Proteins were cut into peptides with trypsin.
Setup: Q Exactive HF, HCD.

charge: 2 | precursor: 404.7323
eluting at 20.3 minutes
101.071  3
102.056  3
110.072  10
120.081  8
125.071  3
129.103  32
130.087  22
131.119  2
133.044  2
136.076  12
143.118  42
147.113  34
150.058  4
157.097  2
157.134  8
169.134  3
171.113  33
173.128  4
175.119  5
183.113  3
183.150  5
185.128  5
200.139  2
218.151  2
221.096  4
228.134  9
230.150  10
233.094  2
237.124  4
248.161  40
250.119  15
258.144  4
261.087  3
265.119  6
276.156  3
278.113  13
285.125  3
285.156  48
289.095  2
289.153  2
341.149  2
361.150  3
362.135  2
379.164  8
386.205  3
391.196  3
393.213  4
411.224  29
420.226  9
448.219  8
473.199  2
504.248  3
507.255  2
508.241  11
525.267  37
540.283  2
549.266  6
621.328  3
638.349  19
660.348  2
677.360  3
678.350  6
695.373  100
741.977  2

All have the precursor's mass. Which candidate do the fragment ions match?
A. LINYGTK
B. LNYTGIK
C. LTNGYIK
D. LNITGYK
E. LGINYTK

Option: E; peptide: LGINYTK.

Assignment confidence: confident
Labelled peaks: 147.113 -> y(1); 248.161 -> y(2); 411.224 -> y(3); 525.267 -> y(4); 638.349 -> y(5); 695.373 -> y(6); 171.113 -> b(2); 129.103 -> y(1)-H2O; 130.087 -> y(1)-NH3; 230.150 -> y(2)-H2O; 393.213 -> y(3)-H2O; 507.255 -> y(4)-H2O; 508.241 -> y(4)-NH3; 621.328 -> y(5)-NH3; 677.360 -> y(6)-H2O; 678.350 -> y(6)-NH3; 143.118 -> a(2); 200.139 -> int IN-CO; 228.134 -> int IN; 237.124 -> int YT-CO; 250.119 -> int NY-CO; 265.119 -> int YT; 278.113 -> int NY; 285.156 -> int GIN; 361.150 -> int NYT-H2O; 379.164 -> int NYT; 391.196 -> int INY; 448.219 -> int GINY; 136.076 -> Imm-Y